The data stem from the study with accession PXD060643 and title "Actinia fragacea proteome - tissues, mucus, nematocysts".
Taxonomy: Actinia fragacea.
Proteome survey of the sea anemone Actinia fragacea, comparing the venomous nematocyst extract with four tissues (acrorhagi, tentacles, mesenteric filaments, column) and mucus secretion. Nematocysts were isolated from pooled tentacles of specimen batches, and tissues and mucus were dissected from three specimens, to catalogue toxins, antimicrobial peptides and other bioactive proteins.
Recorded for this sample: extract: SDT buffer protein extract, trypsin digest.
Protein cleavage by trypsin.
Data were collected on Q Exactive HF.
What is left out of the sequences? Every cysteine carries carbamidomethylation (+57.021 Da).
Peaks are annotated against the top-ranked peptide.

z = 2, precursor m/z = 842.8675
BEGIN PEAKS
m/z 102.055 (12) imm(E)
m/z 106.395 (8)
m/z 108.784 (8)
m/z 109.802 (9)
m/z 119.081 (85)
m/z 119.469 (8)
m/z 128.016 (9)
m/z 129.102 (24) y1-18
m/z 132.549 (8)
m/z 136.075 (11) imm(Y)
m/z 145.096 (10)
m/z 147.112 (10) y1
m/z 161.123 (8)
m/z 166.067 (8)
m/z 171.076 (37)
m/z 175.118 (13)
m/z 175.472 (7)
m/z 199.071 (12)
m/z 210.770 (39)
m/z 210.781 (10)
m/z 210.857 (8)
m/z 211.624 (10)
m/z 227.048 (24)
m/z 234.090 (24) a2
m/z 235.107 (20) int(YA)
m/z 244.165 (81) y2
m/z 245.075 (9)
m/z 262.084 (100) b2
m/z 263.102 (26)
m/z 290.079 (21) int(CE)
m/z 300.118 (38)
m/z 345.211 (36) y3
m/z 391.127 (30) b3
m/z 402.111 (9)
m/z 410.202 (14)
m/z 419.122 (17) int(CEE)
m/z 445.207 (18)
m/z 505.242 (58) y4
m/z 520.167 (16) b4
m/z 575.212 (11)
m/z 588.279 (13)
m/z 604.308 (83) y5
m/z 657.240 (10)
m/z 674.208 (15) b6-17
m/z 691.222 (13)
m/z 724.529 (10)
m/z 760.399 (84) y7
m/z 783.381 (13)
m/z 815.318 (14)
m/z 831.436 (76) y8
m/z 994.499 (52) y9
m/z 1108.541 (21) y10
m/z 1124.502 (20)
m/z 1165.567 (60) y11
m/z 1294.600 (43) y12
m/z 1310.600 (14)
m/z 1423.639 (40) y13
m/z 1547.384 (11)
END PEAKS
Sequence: TCEEGNYAGVVCTPK - confident, 99%
PTMs: only the fixed ones; Chemical formula: C69H109N19O26S2; Calculated monoisotopic mass: 1683.7233 Da; Explained intensity: 62%; Bonds covered: 12 of 14; Order taken from the database: T1-C2, G9-V10